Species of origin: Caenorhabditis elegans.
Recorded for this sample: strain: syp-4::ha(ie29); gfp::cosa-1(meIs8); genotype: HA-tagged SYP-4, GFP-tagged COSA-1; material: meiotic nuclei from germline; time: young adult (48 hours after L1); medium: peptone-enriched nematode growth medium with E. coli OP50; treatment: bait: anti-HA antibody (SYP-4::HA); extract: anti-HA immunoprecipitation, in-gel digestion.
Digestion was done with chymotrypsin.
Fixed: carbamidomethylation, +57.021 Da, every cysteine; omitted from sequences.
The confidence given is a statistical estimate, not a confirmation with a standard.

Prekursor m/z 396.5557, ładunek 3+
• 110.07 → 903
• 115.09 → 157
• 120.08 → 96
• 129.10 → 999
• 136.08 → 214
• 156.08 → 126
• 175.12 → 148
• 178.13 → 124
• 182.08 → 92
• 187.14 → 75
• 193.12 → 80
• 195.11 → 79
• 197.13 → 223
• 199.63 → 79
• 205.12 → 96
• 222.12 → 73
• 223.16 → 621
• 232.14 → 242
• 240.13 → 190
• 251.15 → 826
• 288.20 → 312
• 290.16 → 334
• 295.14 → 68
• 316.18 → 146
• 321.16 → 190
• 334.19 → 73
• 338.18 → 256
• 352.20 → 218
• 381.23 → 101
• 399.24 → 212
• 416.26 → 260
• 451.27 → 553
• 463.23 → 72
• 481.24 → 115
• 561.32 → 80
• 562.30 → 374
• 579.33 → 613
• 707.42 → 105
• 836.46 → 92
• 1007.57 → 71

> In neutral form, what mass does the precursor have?
With 1.00728 as the proton mass, (m/z − 1.00728) × 3 = 1186.645 Da.

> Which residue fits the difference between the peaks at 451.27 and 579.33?
The gap amounts to 128.06; the matching residue is glutamine (Q) at residue mass 128.06.

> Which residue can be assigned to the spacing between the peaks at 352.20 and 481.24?
A residue mass of 129.04, that of glutamate (E), matches the observed gap of 129.04.

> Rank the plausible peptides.
HLTEKQIRY
Confidence: confident, 99%

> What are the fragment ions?
110.07 imm(H) | 136.08 imm(Y) | 182.08 y1 | 223.16 a2 | 251.15 b2 | 321.16 y2-NH3 | 334.19 b3-H2O | 338.18 y2 | 352.20 b3 | 451.27 y3 | 463.23 b4-H2O | 481.24 b4 | 561.32 y4-H2O | 562.30 y4-NH3 | 579.33 y4 | 707.42 y5 | 836.46 y6